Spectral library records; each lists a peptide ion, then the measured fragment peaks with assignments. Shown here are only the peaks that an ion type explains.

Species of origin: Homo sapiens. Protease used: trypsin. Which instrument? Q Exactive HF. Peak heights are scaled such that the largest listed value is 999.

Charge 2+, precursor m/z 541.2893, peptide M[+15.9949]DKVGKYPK
84.082, 186 K-NH3 immonium
101.108, 39 K immonium
129.103, 536 y1-H2O+
130.086, 18 y1-NH3+
136.076, 20 Y immonium
147.113, 154 y1+
199.071, 45 b2-CH4SO+
226.155, 315 y2-H2O+
244.166, 999 y2+
263.070, 173 b2+
285.192, 24 int(KVG)
327.165, 44 b3-CH4SO+
373.154, 23 b3-H2O+
389.218, 22 y3-H2O+
391.166, 106 b3+
401.748, 17 y7-NH3++
407.229, 212 y3+
410.258, 66 y7++
410.705, 20 b7-H2O++
426.234, 110 b4-CH4SO+
448.257, 100 int(VGKY)
462.237, 44 a4+
467.776, 17 y8++
468.236, 37 b8++
472.220, 23 b4-H2O+
490.234, 169 b4+
509.291, 265 precursor-CH4SO++
532.284, 140 precursor-H2O++
535.324, 16 y4+
547.254, 35 b5+
592.346, 334 y5+
611.352, 18 b6-CH4SO+
675.352, 109 b6+
691.414, 324 y6+
774.418, 150 b7-CH4SO+
810.417, 41 a7+
819.511, 124 y7+
838.411, 173 b7+
934.529, 36 y8+
Chance of being right: 99%

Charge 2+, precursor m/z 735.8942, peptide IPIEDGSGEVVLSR
171.149, 389 int(VV-CO)
175.119, 170 y1+
183.149, 999 a2+
199.145, 86 int(VV)
211.144, 901 b2+
215.139, 49 int(IE-CO)
243.134, 62 int(IE)
262.150, 94 y2+
324.227, 95 b3+
340.186, 304 int(PIE)
375.235, 167 y3+
425.273, 25 a4+
453.271, 129 b4+
455.213, 225 int(PIED)
474.303, 134 y4+
512.234, 23 int(PIEDG)
568.297, 102 b5+
573.372, 124 y5+
670.342, 104 y13-H2O++
679.351, 762 y13++
702.420, 27 y6+
726.881, 26 precursor-H2O++
759.438, 196 y7+
846.469, 133 y8+
885.484, 112 y9-H2O+
886.467, 55 y9-NH3+
903.490, 542 y9+
1000.508, 24 y10-H2O+
1018.516, 618 y10+
1129.541, 108 y11-H2O+
1147.559, 999 y11+
1260.641, 475 y12+
1357.689, 133 y13+
Chance of being right: 99%